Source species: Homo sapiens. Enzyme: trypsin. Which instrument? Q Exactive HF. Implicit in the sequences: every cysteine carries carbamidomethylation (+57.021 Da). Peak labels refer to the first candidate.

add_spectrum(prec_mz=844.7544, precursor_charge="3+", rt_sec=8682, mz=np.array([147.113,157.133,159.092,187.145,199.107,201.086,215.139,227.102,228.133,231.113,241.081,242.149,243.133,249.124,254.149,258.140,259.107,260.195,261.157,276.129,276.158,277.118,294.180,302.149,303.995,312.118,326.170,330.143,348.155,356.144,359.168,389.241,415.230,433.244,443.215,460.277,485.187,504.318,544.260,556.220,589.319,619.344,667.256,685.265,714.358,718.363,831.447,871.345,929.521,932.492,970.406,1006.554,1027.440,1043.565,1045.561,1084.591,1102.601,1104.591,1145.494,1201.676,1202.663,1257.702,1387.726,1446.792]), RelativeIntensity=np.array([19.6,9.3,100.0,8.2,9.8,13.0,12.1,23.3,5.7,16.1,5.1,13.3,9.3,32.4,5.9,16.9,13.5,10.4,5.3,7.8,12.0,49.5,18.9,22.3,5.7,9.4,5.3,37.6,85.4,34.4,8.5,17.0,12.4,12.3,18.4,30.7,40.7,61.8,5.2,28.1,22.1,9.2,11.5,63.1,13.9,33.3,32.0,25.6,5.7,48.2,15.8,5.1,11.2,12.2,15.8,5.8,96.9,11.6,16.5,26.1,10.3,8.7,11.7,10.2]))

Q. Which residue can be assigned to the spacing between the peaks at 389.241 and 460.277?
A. It works out to 71.036, which fits alanine (A) (residue mass 71.037).

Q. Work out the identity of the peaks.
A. 147.113 y1 +K | 276.158 y2 +E | 389.241 y3 +I | 460.277 y4 +A | 589.319 y5 +E | 718.363 y6 +E | 831.447 y7 +L | 932.492 y8 +T | 1102.601 y10 +GL | 1201.676 y11 +V | 277.118 b2 +EF | 348.155 b3 +A | 1145.494 b10 | 1084.591 y10-H2O | 259.107 b2-H2O | 330.143 b3-H2O | 249.124 a2 | 187.145 int. LT-CO | 199.107 int. PE-CO | 201.086 int. EA | 215.139 int. LT | 227.102 int. PE | 243.133 int. LE | 356.144 int. PEE | 443.215 int. LEEA | 485.187 int. PEEE | 685.265 int. PEEEAE | 159.092 immonium W

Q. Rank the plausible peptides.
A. EFAIPEEEAEWVGLTLEEAIEK, 99%